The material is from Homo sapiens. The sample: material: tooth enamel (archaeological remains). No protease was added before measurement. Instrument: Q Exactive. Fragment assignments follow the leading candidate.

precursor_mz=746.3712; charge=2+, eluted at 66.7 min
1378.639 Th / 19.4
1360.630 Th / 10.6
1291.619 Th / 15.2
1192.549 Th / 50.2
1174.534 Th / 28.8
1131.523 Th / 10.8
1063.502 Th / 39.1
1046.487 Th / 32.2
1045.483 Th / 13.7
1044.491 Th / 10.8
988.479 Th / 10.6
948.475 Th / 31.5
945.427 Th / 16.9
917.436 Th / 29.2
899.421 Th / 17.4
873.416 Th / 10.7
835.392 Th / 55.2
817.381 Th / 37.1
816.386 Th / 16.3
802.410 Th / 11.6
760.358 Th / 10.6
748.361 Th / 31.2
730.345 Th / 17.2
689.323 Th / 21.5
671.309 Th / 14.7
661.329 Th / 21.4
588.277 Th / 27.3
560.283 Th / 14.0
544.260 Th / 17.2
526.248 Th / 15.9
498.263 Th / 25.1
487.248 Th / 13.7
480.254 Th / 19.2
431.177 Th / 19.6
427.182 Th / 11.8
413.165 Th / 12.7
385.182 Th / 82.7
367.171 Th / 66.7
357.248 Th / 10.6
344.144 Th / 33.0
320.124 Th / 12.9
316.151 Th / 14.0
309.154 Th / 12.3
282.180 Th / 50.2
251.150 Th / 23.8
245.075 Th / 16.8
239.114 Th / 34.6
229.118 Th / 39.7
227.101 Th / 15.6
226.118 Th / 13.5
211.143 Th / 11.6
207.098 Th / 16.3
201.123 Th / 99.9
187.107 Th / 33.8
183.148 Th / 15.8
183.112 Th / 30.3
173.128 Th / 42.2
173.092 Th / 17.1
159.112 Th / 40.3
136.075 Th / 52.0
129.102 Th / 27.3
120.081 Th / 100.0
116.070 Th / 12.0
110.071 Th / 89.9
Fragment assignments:
y4	385.182
y5	498.263
y6	661.329
y7	748.361
y8	835.392
y9	948.475
y10	1063.502
y11	1192.549
y12	1291.619
y13	1378.639
b2	201.123
b5	544.260
y4-H2O	367.171
y5-H2O	480.254
y7-H2O	730.345
y8-H2O	817.381
y10-H2O	1045.483
y11-H2O	1174.534
y13-H2O	1360.630
b2-H2O	183.112
b3-H2O	282.180
b5-H2O	526.248
a2	173.128
internal-SV-CO	159.112
internal-TA	173.092
internal-SV	187.107
internal-VE	229.118
internal-HT	239.114
internal-ED	245.075
internal-LH	251.150
internal-SVE	316.151
internal-VED	344.144
internal-SVED	431.177
immonium H	110.071
immonium Y	136.075
Ranked matches:
1. ISVEDLSSYLHTAG - 0.99
Modified residues: none | Calculated monoisotopic mass: 1490.7253 Da | Matched intensity: 70% | Cleavages seen: 10 of 13 | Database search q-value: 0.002 | Source protein: Collagen alpha-1(XVII) chain (COL17A1, Q9UMD9) | Organism: Homo sapiens | Observed mass: 1490.728 Da | Order not fixed by the main ion series: H11-G14